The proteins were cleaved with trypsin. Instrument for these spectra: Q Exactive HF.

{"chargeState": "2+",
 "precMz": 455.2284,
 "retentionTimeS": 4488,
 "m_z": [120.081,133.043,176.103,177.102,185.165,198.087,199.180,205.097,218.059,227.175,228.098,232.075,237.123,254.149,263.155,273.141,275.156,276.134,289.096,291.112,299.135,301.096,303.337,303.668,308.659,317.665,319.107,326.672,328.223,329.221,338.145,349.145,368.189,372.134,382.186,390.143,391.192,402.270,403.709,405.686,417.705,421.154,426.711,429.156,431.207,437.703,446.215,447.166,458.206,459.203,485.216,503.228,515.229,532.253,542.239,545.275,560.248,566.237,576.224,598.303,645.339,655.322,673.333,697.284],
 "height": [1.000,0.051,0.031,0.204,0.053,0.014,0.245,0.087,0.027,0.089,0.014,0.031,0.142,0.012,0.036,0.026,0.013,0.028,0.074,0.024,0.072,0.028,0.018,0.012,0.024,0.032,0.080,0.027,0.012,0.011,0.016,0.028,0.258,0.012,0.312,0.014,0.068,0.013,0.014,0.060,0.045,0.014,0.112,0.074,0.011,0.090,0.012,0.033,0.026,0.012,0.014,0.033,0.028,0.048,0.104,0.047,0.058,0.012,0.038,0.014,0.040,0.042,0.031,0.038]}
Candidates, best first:
- LITGC[Carbamidomethyl]AGFA (prob. 0.90)
Error: -0.4 ppm
Explained intensity: 45%
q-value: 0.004
Precursor neutral mass: 908.442 Da
Fragment annotation:
120.08  imm F
199.18  a2
237.12  y2
227.18  b2
319.11  int TGC[Carbamidomethyl]
289.10  int GC[Carbamidomethyl]A
133.04  imm C(cam)
545.28  b5
655.32  b7-H2O
645.34  a7
673.33  b7
276.13  y3-H2O
301.10  int TGC[Carbamidomethyl]-H2O
598.30  b6-H2O
390.14  int TGC[Carbamidomethyl]A
328.22  b3